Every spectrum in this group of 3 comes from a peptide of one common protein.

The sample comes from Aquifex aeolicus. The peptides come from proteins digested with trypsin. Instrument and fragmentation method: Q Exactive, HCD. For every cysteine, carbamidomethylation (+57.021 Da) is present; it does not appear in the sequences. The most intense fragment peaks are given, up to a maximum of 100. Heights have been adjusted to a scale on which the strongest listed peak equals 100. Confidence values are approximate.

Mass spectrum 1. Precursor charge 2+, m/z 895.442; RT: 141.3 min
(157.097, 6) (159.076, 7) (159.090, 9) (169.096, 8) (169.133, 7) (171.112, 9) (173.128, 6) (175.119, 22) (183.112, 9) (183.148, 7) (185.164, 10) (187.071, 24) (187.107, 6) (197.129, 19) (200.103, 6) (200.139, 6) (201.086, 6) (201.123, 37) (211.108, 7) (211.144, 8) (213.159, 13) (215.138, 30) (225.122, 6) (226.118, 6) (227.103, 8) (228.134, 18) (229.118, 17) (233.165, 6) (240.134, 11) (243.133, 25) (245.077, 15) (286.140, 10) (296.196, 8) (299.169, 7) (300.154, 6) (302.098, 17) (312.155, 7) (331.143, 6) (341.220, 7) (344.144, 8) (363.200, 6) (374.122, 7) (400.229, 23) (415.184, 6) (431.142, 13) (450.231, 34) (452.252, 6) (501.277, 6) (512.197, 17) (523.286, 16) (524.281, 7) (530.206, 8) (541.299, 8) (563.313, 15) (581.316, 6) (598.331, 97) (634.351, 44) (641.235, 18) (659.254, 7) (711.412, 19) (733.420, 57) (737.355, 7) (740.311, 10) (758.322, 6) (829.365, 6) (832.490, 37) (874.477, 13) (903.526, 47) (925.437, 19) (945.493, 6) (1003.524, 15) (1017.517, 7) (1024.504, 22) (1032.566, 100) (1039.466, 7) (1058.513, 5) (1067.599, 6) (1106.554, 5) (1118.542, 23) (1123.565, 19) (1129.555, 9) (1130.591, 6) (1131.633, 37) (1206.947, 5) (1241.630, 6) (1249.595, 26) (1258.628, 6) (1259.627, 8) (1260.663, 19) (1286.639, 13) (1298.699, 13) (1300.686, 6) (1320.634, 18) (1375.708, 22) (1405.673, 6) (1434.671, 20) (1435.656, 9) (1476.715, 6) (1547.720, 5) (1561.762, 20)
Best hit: EVGEDEVEAVVAISSTR, probability 0.99
What each peak is: 157.097 is internal VG | 159.076 is internal GE-CO | 171.112 is internal AV | 175.119 is y1+ | 187.071 is internal GE | 201.086 is internal EA | 201.123 is a2+ | 211.108 is b2-H2O+ | 229.118 is b2+ | 245.077 is internal ED | 286.140 is b3+ | 300.154 is internal VEA | 302.098 is internal GED | 341.220 is internal AVVA | 344.144 is internal DEV | 363.200 is y3+ | 374.122 is internal EDE | 415.184 is b4+ | 431.142 is internal GEDE | 450.231 is y4+ | 512.197 is b5-H2O+ | 530.206 is b5+ | 563.313 is y5+ | 634.351 is y6+ | 641.235 is b6-H2O+ | 659.254 is b6+ | 733.420 is y7+ | 740.311 is b7-H2O+ | 758.322 is b7+ | 832.490 is y8+ | 903.526 is y9+ | 1032.566 is y10+ | 1039.466 is b10-H2O+ | 1131.633 is y11+ | 1260.663 is y12+ | 1375.708 is y13+ | 1561.762 is y15+

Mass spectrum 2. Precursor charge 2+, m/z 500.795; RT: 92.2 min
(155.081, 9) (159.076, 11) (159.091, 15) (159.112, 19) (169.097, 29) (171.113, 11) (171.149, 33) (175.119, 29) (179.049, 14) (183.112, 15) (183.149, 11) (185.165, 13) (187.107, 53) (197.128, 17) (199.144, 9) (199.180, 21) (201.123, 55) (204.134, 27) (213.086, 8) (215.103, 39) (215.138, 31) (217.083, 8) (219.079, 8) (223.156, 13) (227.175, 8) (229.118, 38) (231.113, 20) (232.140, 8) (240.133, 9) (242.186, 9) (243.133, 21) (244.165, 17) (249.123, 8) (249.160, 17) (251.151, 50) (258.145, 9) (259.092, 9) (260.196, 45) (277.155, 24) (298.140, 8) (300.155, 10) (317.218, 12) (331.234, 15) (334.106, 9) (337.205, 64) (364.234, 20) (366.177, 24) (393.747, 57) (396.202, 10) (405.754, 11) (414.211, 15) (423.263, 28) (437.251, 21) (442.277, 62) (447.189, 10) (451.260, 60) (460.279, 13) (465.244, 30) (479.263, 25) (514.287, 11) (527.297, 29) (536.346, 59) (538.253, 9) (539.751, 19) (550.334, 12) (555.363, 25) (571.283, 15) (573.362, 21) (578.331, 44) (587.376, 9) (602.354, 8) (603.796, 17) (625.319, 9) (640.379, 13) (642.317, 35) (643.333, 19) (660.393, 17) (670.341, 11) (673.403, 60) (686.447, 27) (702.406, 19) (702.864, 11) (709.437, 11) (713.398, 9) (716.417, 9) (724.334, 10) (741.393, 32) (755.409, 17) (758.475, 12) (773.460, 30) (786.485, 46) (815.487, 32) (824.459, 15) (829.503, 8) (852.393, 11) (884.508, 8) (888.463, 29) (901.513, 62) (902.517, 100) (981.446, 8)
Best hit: VDLHLYLK, probability 0.99
What each peak is: 187.107 is a2+ | 215.103 is b2+ | 242.186 is y2-H2O+ | 260.196 is y2+ | 337.205 is y5++ | 364.234 is internal LHL | 366.177 is internal DLH | 393.747 is y6++ | 414.211 is internal HLY | 423.263 is y3+ | 437.251 is a4+ | 451.260 is y7++ | 465.244 is b4+ | 479.263 is internal DLHL | 527.297 is internal LHLY | 536.346 is y4+ | 550.334 is a5+ | 578.331 is b5+ | 673.403 is y5+ | 713.398 is a6+ | 741.393 is b6+ | 786.485 is y6+ | 901.513 is y7+

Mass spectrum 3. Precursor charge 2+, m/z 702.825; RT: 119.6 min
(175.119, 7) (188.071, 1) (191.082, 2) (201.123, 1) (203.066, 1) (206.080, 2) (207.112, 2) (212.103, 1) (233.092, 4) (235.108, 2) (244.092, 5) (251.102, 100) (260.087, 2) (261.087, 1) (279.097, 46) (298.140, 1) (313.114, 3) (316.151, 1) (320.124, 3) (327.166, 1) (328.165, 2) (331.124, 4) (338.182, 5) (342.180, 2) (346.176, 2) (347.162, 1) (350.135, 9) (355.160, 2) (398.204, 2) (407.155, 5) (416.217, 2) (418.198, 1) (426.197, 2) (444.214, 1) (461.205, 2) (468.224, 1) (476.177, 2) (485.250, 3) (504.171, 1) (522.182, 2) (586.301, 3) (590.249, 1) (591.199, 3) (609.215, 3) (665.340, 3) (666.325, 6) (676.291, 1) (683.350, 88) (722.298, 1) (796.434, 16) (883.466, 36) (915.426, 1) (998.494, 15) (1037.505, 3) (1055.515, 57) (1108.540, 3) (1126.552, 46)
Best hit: DYAGDSLPTFYR, probability 0.99
What each peak is: 175.119 is y1+ | 201.123 is internal SL | 203.066 is internal DS | 207.112 is internal YA-CO | 235.108 is internal YA | 244.092 is internal AGD | 251.102 is a2+ | 260.087 is internal GDS | 261.087 is b2-H2O+ | 279.097 is b2+ | 298.140 is internal DSL-H2O | 316.151 is internal DSL | 328.165 is internal PTF-H2O | 331.124 is internal AGDS | 338.182 is y2+ | 346.176 is internal PTF | 350.135 is b3+ | 407.155 is b4+ | 468.224 is y3-NH3+ | 485.250 is y3+ | 504.171 is b5-H2O+ | 522.182 is b5+ | 586.301 is y4+ | 591.199 is b6-H2O+ | 609.215 is b6+ | 665.340 is y5-H2O+ | 666.325 is y5-NH3+ | 683.350 is y5+ | 722.298 is b7+ | 796.434 is y6+ | 883.466 is y7+ | 998.494 is y8+ | 1037.505 is y9-H2O+ | 1055.515 is y9+ | 1108.540 is y10-H2O+ | 1126.552 is y10+

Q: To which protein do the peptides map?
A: Ribosome hibernation promoting factor (hpf, O67537).

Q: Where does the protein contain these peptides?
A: EVGEDEVEAVVAISSTR (52-68), DYAGDSLPTFYR (73-84), VDLHLYLK (85-92).

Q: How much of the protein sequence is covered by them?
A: 17%, that is 37 of 218 residues.